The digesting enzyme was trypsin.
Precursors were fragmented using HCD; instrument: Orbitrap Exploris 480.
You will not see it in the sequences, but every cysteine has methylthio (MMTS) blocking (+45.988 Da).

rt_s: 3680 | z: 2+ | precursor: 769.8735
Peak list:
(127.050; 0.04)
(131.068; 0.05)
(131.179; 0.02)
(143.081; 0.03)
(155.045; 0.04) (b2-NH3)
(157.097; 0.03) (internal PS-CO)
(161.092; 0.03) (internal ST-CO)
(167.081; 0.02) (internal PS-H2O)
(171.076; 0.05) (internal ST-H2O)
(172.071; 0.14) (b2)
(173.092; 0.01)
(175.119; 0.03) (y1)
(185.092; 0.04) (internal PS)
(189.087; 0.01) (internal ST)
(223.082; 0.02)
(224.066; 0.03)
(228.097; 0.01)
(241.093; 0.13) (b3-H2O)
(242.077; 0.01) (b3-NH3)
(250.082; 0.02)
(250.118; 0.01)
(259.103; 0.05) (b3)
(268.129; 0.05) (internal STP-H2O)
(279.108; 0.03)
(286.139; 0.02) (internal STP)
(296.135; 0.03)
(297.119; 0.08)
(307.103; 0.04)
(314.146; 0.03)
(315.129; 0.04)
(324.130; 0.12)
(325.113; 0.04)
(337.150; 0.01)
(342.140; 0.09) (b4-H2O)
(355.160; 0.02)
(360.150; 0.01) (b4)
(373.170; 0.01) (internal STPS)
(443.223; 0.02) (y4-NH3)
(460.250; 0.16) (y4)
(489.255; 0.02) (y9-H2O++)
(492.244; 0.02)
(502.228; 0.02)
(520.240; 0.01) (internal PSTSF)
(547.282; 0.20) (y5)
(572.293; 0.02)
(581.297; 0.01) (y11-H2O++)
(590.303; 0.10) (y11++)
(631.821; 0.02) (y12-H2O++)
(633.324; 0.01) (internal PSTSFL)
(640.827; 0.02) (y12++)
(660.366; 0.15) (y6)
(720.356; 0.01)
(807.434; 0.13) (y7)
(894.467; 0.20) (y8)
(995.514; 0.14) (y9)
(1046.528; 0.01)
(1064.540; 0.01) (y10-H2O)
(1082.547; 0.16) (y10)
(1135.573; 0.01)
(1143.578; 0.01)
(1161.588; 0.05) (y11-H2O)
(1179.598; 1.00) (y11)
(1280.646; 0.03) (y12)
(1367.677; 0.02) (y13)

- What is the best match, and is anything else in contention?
  - GNSTPSTSFLSPSTR (99%)

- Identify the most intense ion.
  The ion y11 accounts for m/z 1179.598: the last 11 residues (PSTSFLSPSTR), charge 1+.

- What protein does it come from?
  Agenet domain-containing protein (AXG93_3893s1370, A0A176WAB5), residues 548 to 562; number of other genes with the same peptide: 1.

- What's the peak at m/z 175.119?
  mz=175.119; ion=y1; description=the last residue (R), charge 1+

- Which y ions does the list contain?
  y1, y4, y5, y6, y7, y8, y9, y10, y11, y12 and y13.